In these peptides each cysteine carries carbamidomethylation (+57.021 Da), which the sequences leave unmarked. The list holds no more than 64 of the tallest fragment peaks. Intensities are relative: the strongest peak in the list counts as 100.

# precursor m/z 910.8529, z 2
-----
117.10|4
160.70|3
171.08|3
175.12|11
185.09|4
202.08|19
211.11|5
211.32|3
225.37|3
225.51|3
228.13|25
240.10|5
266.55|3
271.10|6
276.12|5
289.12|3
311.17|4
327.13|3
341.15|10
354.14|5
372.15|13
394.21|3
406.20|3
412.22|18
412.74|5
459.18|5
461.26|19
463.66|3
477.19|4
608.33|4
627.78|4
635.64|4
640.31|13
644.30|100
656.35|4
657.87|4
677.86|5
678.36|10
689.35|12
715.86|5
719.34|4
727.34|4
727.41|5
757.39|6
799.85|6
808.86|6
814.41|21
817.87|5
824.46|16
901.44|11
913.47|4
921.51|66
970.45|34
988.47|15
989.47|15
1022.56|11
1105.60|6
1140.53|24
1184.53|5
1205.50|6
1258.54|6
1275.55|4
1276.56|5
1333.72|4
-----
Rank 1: none found

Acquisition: Synthetic phosphopeptide library pools acquired with HCD fragmentation and Orbitrap detection on an Orbitrap Fusion; searched with TPP, MaxQuant, Mascot/ptmRS and PEAKS with decoy amino acid phosphorylation. Conditions of this sample: run type: standard; material: synthetic phosphopeptide library; library pool: 2. Sample: chemically synthesised peptides.